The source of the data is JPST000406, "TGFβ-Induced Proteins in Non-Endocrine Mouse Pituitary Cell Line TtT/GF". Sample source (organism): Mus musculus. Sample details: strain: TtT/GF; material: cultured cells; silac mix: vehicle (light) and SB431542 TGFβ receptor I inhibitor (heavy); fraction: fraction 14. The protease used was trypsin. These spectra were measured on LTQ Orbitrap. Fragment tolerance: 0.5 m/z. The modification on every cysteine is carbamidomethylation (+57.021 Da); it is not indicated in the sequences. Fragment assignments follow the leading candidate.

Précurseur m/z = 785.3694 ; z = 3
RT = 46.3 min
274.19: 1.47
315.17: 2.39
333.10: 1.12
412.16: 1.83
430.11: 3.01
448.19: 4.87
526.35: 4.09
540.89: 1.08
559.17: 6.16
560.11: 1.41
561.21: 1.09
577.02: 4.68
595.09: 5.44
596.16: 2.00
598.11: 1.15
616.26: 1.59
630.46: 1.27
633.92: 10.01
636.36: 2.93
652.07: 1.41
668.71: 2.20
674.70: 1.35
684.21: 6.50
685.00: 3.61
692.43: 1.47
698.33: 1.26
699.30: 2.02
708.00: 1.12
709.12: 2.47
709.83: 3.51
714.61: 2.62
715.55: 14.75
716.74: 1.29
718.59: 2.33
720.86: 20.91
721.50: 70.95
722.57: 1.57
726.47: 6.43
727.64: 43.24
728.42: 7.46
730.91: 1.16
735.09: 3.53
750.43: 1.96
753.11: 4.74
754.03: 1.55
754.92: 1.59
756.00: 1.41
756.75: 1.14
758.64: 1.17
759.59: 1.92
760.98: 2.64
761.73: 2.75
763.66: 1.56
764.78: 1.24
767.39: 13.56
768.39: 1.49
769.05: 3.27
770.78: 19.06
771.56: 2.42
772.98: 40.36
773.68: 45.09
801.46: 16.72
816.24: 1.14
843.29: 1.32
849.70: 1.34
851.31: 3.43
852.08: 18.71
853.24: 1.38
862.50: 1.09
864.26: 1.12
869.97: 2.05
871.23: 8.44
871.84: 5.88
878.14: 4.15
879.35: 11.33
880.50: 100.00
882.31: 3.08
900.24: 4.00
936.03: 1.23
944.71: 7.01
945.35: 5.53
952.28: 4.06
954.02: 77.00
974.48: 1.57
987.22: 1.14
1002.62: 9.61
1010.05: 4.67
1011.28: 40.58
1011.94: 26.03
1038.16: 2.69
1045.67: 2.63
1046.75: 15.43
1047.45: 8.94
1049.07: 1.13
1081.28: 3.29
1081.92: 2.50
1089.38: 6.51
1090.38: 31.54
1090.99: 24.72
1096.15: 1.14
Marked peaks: 880.50 y17^2, 954.02 y18^2, 727.64 y21^3 or y14^2, 1011.28 y19^2, 1090.38 y21^2, 852.08 y16^2, 801.46 y15^2, 879.35 b17^2, 633.92 y12^2, 1002.62 y19-H2O^2, 1047.45 y20^2, 448.19 b5, 900.24 b9, 430.11 b5-H2O, 315.17 b4-H2O, 699.30 y7
Possible identities:
  SSSADFGTFSTSQSHQTASTVSK[Label:13C(6)] (confidence 99%)
Molecular formula: C91[13C]6H150N28O40 | Theoretical neutral mass: 2353.0765 Da | Error: +4.2 ppm | Intensity explained: 44% | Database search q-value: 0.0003 | Neutral mass: 2353.086 Da